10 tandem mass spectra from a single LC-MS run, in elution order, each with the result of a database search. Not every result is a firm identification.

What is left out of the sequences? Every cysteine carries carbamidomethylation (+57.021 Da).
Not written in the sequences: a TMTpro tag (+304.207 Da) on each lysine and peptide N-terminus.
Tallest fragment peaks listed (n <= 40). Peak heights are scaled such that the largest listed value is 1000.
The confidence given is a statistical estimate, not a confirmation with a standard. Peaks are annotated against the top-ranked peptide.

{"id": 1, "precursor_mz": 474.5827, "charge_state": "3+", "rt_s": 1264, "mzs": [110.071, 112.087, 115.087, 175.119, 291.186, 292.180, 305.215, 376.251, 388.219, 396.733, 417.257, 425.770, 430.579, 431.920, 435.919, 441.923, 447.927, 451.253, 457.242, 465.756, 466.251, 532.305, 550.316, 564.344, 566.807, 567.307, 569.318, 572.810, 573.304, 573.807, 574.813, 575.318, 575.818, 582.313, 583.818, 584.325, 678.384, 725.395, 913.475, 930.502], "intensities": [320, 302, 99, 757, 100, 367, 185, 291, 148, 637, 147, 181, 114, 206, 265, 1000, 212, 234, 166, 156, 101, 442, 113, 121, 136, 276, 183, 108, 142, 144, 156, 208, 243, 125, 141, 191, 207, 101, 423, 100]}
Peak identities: 110.071 (H immonium); 112.087 (R-NH3 immonium); 175.119 (y1); 291.186 (y4++); 305.215 (cleaved tag); 376.251 (b1); 388.219 (y6-NH3++); 396.733 (y6++); 441.923 (p-H3PO4+++); 451.253 (y3-NH3); 532.305 (b3-H3PO4); 564.344 (y4-NH3); 575.318 (b8-H3PO4++); 575.818 (b8-H3PO4++ isotope); 678.384 (y5-NH3)
Possible identities: {"ASS[Phospho]PNLHRR": "85%", "AS[Phospho]SPNLHRR": "10%"}
Too few site-determining ions to place the modification firmly.
Modifications: phosphorylation on S3; Mass error: +0.1 ppm; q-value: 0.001

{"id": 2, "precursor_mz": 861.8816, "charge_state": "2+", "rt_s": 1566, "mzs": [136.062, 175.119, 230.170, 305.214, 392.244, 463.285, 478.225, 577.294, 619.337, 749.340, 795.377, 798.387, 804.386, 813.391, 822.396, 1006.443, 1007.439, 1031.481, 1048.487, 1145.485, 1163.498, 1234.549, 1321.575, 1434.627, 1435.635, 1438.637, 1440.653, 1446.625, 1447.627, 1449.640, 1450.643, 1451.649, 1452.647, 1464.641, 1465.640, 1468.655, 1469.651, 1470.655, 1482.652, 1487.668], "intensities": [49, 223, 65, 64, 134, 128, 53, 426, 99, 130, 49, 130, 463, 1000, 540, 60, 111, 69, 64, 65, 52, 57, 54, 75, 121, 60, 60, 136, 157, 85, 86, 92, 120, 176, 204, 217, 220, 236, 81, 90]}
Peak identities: 175.119 (y1); 305.214 (cleaved tag); 392.244 (b1); 463.285 (b2); 478.225 (y4); 577.294 (y5); 619.337 (b4-H3PO4); 749.340 (y7); 1006.443 (y10); 1048.487 (b9-H3PO4)
Possible identities: {"SASS[Phospho]GAEGDVSSER": "70%", "SAS[Phospho]SGAEGDVSSER": "30%"}
Too few site-determining ions to place the modification firmly.

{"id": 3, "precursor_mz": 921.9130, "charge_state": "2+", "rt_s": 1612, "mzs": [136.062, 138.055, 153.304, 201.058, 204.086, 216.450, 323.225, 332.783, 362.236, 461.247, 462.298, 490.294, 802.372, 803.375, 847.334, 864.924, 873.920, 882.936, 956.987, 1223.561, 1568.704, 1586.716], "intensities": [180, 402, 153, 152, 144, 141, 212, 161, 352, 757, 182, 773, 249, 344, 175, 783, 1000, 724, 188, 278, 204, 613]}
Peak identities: 362.236 (b1); 461.247 (y5); 462.298 (a2); 490.294 (b2); 802.372 (y8)
Possible identities: {"GQPS[Phospho]SAEPEDAAGSR": "50%", "GQPSS[Phospho]AEPEDAAGSR": "40%"}
Too few site-determining ions to place the modification firmly.

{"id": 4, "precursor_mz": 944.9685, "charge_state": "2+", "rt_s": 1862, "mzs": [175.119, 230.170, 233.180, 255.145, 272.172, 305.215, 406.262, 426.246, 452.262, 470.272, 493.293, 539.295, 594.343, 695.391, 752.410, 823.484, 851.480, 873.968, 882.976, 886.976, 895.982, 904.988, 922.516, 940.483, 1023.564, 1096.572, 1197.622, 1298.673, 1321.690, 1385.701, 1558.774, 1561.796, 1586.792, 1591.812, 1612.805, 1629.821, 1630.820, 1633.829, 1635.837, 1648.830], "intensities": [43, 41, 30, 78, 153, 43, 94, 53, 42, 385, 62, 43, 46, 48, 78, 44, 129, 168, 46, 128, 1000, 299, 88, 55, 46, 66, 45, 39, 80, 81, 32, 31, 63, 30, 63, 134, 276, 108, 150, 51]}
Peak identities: 175.119 (y1); 255.145 (y2-NH3); 272.172 (y2); 305.215 (cleaved tag); 406.262 (b1); 452.262 (y4-H2O); 470.272 (y4); 493.293 (b2); 539.295 (y5-H3PO4); 594.343 (b3); 695.391 (b4); 752.410 (b5); 823.484 (a6); 851.480 (b6); 895.982 (p-H3PO4++); 922.516 (b7); 940.483 (y9-H3PO4); 1023.564 (b8); 1096.572 (y11-H3PO4); 1197.622 (y12-H3PO4); 1298.673 (y13-H3PO4); 1321.690 (b11-H3PO4); 1385.701 (y14-H3PO4)
Possible identities: {"TSTTGVATTQS[Phospho]PTPR": "98%"}
Modifications: phosphorylation on S11; Mass error: -2.1 ppm; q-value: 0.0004

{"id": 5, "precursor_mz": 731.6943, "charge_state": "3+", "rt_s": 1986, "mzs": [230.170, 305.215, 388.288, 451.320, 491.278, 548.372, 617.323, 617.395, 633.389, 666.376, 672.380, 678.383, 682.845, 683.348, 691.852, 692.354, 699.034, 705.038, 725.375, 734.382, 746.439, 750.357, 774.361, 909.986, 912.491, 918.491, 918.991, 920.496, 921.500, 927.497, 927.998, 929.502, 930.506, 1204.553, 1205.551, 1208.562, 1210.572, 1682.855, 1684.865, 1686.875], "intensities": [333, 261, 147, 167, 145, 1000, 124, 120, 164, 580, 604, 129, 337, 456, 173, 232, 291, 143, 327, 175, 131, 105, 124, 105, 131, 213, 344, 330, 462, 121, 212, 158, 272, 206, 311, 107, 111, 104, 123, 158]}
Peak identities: 305.215 (cleaved tag); 451.320 (y1); 491.278 (b2); 548.372 (y2); 617.323 (b4-H3PO4); 617.395 (y3-H3PO4); 633.389 (y6-H3PO4++); 699.034 (p-H3PO4+++); 746.439 (y4-H3PO4); 774.361 (b9-H3PO4++)
Possible identities: {"GEGS[Phospho]DSKES[Phospho]PK": "55%", "GEGSDS[Phospho]KES[Phospho]PK": "45%"}
Too few site-determining ions to place the modification firmly.

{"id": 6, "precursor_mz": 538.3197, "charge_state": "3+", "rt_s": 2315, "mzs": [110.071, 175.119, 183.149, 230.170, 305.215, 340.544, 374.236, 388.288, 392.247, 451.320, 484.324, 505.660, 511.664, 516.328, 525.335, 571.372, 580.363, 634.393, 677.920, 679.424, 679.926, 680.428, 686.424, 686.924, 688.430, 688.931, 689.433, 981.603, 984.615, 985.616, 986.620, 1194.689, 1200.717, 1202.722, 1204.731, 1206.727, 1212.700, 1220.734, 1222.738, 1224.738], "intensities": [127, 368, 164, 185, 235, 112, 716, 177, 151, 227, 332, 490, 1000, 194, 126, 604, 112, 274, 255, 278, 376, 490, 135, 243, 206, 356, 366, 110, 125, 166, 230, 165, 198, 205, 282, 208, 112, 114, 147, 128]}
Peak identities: 175.119 (y1); 305.215 (cleaved tag); 484.324 (y4); 505.660 (p-H3PO4+++); 516.328 (b4-H3PO4++); 571.372 (y7++)
Possible identities: {"S[Phospho]PQKPIVR": "90%"}
Modifications: phosphorylation on S1; Mass error: +0.9 ppm; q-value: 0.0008

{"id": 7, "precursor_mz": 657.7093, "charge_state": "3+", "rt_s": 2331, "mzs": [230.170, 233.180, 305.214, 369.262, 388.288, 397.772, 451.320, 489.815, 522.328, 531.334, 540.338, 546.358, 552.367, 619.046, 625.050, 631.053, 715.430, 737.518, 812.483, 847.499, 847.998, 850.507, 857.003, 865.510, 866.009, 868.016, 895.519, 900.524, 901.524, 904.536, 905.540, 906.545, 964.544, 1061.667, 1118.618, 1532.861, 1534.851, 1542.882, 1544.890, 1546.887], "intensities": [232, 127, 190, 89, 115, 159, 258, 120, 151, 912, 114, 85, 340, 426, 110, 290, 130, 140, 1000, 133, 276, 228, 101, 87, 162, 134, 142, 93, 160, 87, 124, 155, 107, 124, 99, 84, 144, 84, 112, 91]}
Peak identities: 305.214 (cleaved tag); 369.262 (b1++); 397.772 (b2++); 451.320 (y1); 489.815 (b4++); 531.334 (b5-H3PO4++); 552.367 (y2); 625.050 (p-H3PO4+++); 715.430 (y3); 737.518 (b1); 812.483 (y4); 895.519 (y5-H3PO4); 1061.667 (b5-H3PO4)
Possible identities: {"KGPST[Phospho]PYTK": "98%"}
Modifications: phosphorylation on T5; Mass error: +0.1 ppm; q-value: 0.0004

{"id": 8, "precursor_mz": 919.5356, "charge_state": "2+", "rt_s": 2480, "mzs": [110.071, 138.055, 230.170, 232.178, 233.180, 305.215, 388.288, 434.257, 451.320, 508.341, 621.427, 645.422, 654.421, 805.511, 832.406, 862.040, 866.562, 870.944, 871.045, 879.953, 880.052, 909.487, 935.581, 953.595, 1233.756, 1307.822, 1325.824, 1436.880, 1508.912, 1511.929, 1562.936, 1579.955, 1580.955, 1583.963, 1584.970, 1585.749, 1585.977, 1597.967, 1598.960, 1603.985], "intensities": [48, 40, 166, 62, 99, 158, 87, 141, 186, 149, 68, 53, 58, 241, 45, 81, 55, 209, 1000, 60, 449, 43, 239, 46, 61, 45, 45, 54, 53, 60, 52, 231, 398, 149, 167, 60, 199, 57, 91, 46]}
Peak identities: 305.215 (cleaved tag); 434.257 (b1); 451.320 (y1); 508.341 (y2); 621.427 (y3); 805.511 (y5); 866.562 (b2); 935.581 (b3-H3PO4)
Possible identities: {"EKS[Phospho]PSLGK": "95%"}
Modifications: phosphorylation on S3; Mass error: +1.9 ppm; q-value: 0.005

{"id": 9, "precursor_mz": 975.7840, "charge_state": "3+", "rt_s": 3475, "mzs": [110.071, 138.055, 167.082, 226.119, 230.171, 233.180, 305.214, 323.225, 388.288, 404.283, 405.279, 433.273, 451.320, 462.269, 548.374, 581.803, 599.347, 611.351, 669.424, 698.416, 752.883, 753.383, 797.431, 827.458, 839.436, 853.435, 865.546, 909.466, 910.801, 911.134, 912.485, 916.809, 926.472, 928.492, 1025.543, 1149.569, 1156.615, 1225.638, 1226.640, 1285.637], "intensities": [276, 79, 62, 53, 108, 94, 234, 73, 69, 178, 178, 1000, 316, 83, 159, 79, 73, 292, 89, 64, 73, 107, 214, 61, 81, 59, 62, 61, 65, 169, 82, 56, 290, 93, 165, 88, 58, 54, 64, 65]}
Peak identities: 110.071 (H immonium); 305.214 (cleaved tag); 405.279 (a1); 433.273 (b1); 451.320 (y1); 581.803 (y6++); 599.347 (b3-H3PO4); 611.351 (y2); 698.416 (b4-H3PO4); 752.883 (y10++); 753.383 (y10++ isotope); 797.431 (y3); 827.458 (b5-H3PO4); 926.472 (y4); 1025.543 (y5); 1156.615 (b8-H3PO4)
Possible identities: {"QPS[Phospho]VETLDS[Phospho]PTGSHVEWCK": "95%"}
Modifications: phosphorylation on S3 and phosphorylation on S9; Mass error: -0.4 ppm; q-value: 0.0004

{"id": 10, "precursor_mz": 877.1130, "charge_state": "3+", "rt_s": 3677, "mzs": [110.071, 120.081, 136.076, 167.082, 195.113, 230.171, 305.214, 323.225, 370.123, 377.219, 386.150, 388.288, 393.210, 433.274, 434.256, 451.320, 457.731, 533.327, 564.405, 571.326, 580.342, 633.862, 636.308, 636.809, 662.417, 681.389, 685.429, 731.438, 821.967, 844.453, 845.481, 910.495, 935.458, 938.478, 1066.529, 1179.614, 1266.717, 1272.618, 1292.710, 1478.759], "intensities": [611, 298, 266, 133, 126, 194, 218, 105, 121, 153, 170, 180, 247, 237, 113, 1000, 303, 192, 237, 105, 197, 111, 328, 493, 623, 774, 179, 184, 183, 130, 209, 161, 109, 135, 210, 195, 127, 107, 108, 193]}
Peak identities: 110.071 (H immonium); 120.081 (F immonium); 305.214 (cleaved tag); 386.150 (internal-PCQ); 433.274 (b1); 451.320 (y1); 580.342 (b2); 662.417 (y3); 681.389 (b3); 731.438 (y4-H3PO4); 844.453 (p-H3PO4+++); 845.481 (y5-H3PO4); 935.458 (b14-H3PO4++); 938.478 (b5); 1066.529 (b6); 1179.614 (b7); 1292.710 (b8); 1478.759 (b10)
Possible identities: {"QFTPCQLLADHANS[Phospho]PNK": "90%"}
Modifications: phosphorylation on S14; Mass error: +5.9 ppm; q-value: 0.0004

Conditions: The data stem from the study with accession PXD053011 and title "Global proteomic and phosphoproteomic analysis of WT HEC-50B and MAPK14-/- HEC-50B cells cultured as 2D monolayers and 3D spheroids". Sample origin: Homo sapiens. CSK lysis, reduction/alkylation, LysC/trypsin digestion, TMTpro 16plex labelling, pooling, high pH reversed-phase fractionation, Fe-NTA phosphopeptide enrichment; nanoLC on Aurora C18, 100 min gradient, Orbitrap Exploris 480 turboTMTpro, HCD. The sample: strain: HEC-50B; material: cells; time: 12 days culture; extract: phosphopeptides (Fe-NTA enrichment); mixed conditions: wild type and MAPK14 knockout, 2D monolayer and 3D spheroid; fraction: 2. Digestion: trypsin. The spectra come from Orbitrap Exploris 480, and fragmentation was by HCD.